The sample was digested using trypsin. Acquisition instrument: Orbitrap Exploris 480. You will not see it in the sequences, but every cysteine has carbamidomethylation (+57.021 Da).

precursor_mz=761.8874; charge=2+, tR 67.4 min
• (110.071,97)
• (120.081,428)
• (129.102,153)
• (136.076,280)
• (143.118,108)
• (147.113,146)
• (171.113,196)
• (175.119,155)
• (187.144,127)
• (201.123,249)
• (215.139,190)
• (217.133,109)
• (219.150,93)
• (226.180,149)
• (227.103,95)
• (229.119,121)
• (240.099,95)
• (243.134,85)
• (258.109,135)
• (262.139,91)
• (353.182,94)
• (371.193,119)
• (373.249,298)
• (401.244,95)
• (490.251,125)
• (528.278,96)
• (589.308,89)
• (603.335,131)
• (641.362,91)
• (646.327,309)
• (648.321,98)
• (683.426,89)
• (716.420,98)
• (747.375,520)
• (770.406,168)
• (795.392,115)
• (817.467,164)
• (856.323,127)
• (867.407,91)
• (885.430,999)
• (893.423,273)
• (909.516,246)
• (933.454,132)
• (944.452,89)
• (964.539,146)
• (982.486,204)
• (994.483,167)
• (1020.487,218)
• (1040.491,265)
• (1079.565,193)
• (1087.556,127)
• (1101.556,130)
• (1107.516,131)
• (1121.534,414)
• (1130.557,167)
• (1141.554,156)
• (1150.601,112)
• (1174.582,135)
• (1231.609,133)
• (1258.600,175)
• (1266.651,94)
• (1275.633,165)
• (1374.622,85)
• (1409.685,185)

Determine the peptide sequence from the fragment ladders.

Precursor m/z 761.8874, charge 2+, neutral mass 1521.760 Da.

In the y series, reading runs from the C-terminus and begins at water plus a proton (19.018):
y1 147.113: +128.095 = K
y2 262.139: +115.026 = D
y4 490.251: +228.112 = possibly D + L/I, or E + V, or M + P (order not shown)
y5 603.335: +113.084 = L/I
y6 716.420: +113.085 = L/I
y7 817.467: +101.047 = T
y8 964.539: +147.072 = F
y9 1079.565: +115.026 = D
y10 1150.601: +71.036 = A
y(n) 1409.685: +259.084 = possibly C(+57.02) + V, or M + Q (order not shown)
Last y -> MH+ (whole peptide): 113.08 = L/I

Reading, N- to C-terminus: L<259.084>ADFTLL<228.112>DK (unresolved stretches are given as masses). Leu and Ile weigh the same, so both are written L.

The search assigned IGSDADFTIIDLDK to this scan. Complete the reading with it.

259.084 = GSD (calculated 259.080)
228.112 = DL (calculated 228.111)
Its calculated mass is 1521.756 Da, and the precursor gives 1521.760.

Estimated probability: 99%
Assigned peaks: 120.081 immonium F | 129.102 y1-H2O | 143.118 a2 | 147.113 y1 | 171.113 b2 | 262.139 y2 | 490.251 y4 | 603.335 y5 | 716.420 y6 | 817.467 y7 | 964.539 y8 | 1079.565 y9 | 1150.601 y10 | 1409.685 y13